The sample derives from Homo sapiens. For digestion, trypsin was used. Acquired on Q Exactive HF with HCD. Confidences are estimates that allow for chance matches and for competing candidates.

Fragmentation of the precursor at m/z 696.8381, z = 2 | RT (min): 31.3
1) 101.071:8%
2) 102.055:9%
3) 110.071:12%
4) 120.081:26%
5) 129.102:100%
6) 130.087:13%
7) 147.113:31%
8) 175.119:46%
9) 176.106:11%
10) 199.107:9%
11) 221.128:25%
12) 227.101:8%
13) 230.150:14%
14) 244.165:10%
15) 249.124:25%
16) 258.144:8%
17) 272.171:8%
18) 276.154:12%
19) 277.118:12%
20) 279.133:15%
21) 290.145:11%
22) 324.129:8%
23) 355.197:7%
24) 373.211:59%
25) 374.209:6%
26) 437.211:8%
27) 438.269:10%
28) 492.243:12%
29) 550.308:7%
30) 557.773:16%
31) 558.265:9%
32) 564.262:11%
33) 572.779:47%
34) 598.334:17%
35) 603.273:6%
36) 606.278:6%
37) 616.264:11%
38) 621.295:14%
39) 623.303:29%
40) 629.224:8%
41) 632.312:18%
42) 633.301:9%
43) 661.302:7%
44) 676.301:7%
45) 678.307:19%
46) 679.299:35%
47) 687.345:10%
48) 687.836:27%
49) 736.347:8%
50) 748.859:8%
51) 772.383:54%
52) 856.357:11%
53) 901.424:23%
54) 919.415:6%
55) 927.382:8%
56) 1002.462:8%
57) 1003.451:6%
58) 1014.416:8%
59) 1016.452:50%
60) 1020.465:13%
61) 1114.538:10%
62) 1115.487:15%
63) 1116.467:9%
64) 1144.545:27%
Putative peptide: FTKDEPNSTPEK, very strong
Calculated monoisotopic mass: 1391.6569 Da
Precursor mass error: +3.4 ppm
Share of listed intensity explained: 61%
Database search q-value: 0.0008
Source protein: Ribosomal L1 domain-containing protein 1 (RSL1D1, O76021)
Residues: 98-109
Taxon: Homo sapiens
Order not shown by the fragments: P6-S8
Peak identities: 147.113: y_1 +K, 276.154: y_2 +E, 373.211: y_3 +P, 772.383: y_7, 901.424: y_8 +E, 1016.452: y_9 +D, 1144.545: y_10 +K, 572.779: y_10++, 623.303: y_11++ +T, 249.124: b_2 +FT, 492.243: b_4 +KD, 621.295: b_5 +E, 919.415: b_8 +PNS, 1020.465: b_9 +T, 129.102: y_1-H2O, 130.087: y_1-NH3, 258.144: y_2-H2O, 355.197: y_3-H2O, 564.262: y_10-NH3++, 603.273: b_5-H2O, 1002.462: b_9-H2O, 221.128: a_2, 687.836: p-H2O++, 199.107: int(TP), 227.101: int(EP), 230.150: int(TK), 102.055: immonium E, 120.081: immonium F